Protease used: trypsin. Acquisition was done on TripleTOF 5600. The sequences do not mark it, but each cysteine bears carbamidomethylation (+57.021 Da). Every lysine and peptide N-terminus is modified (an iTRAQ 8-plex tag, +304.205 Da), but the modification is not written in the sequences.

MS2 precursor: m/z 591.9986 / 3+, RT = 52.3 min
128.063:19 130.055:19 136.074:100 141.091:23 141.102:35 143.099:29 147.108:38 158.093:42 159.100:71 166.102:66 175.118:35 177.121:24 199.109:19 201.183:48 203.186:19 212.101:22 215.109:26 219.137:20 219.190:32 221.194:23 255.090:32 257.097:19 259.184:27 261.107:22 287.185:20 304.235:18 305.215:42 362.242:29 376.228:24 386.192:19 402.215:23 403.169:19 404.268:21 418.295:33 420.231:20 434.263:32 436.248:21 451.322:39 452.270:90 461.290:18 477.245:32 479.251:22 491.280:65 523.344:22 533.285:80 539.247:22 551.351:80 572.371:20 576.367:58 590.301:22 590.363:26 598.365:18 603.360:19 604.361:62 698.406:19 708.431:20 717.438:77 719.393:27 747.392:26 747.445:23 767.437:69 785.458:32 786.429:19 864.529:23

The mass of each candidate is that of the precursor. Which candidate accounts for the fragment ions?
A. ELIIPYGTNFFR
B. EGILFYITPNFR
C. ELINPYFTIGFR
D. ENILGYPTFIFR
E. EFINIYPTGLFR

B (EGILFYITPNFR).

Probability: 0.99
Assignments:
136.07,Y immonium
158.09,y1-NH3
175.12,y1
305.22,cleaved tag
434.26,b1
491.28,b2
533.29,y4
576.37,a3
604.36,b3
717.44,b4
864.53,b5